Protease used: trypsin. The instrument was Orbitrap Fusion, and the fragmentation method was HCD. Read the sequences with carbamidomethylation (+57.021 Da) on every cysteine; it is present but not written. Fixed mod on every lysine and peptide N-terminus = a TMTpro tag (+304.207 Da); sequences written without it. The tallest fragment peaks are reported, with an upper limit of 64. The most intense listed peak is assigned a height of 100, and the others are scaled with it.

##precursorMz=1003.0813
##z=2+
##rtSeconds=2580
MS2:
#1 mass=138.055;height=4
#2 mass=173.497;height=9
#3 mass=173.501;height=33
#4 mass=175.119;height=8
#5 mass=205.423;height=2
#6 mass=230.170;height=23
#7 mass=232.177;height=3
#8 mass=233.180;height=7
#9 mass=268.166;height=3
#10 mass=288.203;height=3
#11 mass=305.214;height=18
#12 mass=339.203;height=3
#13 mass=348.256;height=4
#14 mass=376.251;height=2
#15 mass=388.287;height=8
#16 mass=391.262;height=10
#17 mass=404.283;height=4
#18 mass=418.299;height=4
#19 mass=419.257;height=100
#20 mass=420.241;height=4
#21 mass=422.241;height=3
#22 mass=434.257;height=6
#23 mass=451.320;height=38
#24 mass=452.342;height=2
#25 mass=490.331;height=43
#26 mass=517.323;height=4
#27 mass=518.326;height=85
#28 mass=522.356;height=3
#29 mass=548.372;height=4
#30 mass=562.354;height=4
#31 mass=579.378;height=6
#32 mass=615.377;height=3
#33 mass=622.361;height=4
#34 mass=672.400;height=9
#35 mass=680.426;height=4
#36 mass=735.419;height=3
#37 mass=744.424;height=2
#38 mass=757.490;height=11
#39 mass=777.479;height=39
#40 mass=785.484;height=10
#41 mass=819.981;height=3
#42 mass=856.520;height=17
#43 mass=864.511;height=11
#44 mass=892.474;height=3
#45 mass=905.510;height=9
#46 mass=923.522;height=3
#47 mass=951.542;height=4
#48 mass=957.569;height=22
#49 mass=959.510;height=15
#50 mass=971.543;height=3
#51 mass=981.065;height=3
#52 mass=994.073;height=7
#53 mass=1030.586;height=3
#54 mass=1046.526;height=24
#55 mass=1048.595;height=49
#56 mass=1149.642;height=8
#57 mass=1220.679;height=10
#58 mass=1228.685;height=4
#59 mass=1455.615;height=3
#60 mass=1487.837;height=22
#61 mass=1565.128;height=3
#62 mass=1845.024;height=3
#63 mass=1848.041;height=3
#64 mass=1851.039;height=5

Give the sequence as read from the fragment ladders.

With m/z 1003.0813 and charge 2+, the precursor has a neutral mass of 2004.148 Da.

y ladder, starting at 19.018 for water plus a proton, read from the C-terminus:
y1 451.320: +432.302 = K(+304.21)
y2 579.378: +128.058 = Q
y3 680.426: +101.048 = T
y4 777.479: +97.053 = P
y5 864.511: +87.032 = S
y6 951.542: +87.031 = S
y7 1048.595: +97.053 = P
y8 1149.642: +101.047 = T
y9 1220.679: +71.037 = A
y 1487.837: +267.158 = an unread stretch
MH+ minus the last y ion: 517.32 = a gap that may be G + R, or N + V, after taking off the terminal +304.21 (this step gives no order)

Reading the b ions from the N-terminus, with a proton (1.007) as the start:
b1 419.257: +418.250 = N with the terminal +304.21
b2 518.326: +99.069 = V
b3 615.377: +97.051 = P
b4 672.400: +57.023 = G
b5 785.484: +113.084 = L/I
b6 856.520: +71.036 = A
b7 957.569: +101.049 = T
b 1228.685: +271.116 = a gap that may be D + R (this step gives no order)

So the match is NVPGLATPSSPTQK, and its mass works out to 2004.150 Da. Caveat: nothing in these steps tells L from I.

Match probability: 0.99
Peak annotations:
ion	m/z
int PGL	268.17
cleaved tag	305.21
int PGLA	339.20
a1	391.26
b1	419.26
y1	451.32
a2	490.33
b2	518.33
y2-NH3	562.35
y2	579.38
b3	615.38
b4	672.40
y3	680.43
y12-H2O^2	735.42
y12^2	744.42
a5	757.49
y4	777.48
b5	785.48
b6	856.52
y5	864.51
y6	951.54
b7	957.57
parent-H2O^2	994.07
y7-H2O	1030.59
y7	1048.60
y8	1149.64
y9	1220.68
b10	1228.69
y12	1487.84